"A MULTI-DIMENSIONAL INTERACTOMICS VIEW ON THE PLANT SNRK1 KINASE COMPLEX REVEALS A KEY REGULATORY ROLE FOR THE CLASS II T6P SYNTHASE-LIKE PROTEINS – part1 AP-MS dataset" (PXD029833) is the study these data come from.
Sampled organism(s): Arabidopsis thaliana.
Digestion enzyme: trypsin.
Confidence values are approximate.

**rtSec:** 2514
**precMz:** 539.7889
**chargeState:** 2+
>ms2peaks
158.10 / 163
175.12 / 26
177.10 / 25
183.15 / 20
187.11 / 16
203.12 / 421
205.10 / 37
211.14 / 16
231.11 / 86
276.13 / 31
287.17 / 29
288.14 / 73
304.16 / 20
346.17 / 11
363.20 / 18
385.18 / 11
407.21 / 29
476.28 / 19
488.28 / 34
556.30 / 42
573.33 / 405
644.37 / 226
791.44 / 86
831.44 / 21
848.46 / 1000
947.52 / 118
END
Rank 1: MVGFAPLTSR (99%)
Mods: none | Molecular formula: C48H79N13O13S | Calculated monoisotopic mass: 1077.5641 Da | Cleavages seen: 8 of 9 | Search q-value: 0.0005 | Measured neutral mass: 1077.563 Da | Termini: one end was not made by the enzyme
Ion assignments: y1 (175.12), internal GF-CO (177.10), internal PL-CO (183.15), a2 (203.12), internal GF (205.10), internal PL (211.14), b2 (231.11), internal GFA (276.13), y5^2 (287.17), b3 (288.14), internal VGF (304.16), y3-NH3 (346.17), y3 (363.20), y4 (476.28), y5-NH3 (556.30), y5 (573.33), y6 (644.37), y7 (791.44), y8-NH3 (831.44), y8 (848.46), y9 (947.52)